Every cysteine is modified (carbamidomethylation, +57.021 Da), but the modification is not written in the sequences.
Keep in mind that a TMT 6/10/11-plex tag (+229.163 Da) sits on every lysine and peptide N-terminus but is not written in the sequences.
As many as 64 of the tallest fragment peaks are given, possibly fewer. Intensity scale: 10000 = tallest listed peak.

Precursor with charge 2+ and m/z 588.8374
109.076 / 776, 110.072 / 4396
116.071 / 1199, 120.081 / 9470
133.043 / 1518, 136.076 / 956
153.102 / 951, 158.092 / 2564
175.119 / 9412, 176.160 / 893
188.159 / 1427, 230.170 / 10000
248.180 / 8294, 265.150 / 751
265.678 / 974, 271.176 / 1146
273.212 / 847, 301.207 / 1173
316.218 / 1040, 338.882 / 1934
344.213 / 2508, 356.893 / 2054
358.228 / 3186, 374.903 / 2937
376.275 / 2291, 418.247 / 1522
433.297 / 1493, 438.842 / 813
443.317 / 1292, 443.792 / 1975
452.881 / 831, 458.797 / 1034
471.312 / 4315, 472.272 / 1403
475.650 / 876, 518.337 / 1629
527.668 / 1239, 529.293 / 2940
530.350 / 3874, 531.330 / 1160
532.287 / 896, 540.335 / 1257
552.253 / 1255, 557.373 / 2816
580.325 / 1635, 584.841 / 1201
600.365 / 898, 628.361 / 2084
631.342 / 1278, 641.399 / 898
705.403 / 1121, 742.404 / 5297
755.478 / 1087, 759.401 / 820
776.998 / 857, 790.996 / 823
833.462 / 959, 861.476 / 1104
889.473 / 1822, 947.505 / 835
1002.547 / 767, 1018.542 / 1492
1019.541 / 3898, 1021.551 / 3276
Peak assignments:
ion	m/z
y1	175.119
y6	705.403
y7	833.462
b1	344.213
b2	472.272
b3	529.293
b4	628.361
b5	742.404
b6	889.473
y1-NH3	158.092
y2-NH3	271.176
y3-NH3	418.247
y4-NH3	532.287
a1	316.218
a4	600.365
a6	861.476
parent-NH3^2	580.325
immonium F	120.081
cleaved tag	230.170
Match: NQGVNFLR (confidence 99%)
Formula: C49[13C]4H86N15[15N]O14
Precursor error: -1.0 ppm
Share of listed intensity explained: 42%
Bonds covered: 7 of 7
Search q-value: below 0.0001
Observed mass: 1175.660 Da

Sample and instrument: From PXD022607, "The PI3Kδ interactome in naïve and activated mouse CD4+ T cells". Derived from Mus musculus. Enzyme: trypsin. The fragmentation method was HCD, and the measurements were made on Q Exactive Plus.